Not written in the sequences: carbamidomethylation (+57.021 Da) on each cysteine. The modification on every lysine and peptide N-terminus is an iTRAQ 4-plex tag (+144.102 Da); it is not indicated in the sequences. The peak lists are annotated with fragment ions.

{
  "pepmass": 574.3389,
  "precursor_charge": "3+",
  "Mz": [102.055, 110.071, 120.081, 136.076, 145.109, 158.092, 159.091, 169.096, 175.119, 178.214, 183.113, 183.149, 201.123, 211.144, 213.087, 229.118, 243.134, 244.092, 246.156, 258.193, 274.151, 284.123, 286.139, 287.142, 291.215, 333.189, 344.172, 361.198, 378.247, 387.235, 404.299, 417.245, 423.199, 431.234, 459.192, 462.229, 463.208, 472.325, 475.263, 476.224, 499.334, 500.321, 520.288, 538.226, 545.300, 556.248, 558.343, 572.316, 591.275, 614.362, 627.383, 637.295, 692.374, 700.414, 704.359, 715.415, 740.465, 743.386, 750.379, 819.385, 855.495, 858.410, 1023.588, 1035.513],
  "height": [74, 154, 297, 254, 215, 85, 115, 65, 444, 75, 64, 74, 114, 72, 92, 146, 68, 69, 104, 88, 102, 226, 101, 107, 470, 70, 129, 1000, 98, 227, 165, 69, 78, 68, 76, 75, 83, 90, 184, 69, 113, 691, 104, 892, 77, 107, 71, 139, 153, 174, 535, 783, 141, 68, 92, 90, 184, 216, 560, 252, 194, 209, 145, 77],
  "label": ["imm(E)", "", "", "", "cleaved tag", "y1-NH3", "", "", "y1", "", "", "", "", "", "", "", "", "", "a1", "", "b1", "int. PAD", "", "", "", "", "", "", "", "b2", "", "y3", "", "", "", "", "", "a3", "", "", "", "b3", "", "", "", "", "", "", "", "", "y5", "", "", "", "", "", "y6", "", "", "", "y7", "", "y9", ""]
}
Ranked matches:
* ELIPTPADLPILER (confidence 99%)
Formula: C76[13C]3H133N18[15N]O23 | Monoisotopic mass: 1719.9893 Da | Precursor error: +3.2 ppm | Explained intensity: 28% | Bonds covered: 9 of 13 | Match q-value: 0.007 | Protein's organism: Mus musculus | Measured neutral mass: 1719.995 Da | Stretches of unproven order: P4-T5, P6-A7, P10-I11, L12-E13

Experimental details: Organism of origin: Mus musculus. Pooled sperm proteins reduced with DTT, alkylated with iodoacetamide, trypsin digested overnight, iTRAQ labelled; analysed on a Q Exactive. Conditions of this sample: material: sperm; itraq mix: Cmtm4 knockout and wild type. Peptides were produced with trypsin as the protease. The instrument used was Q Exactive.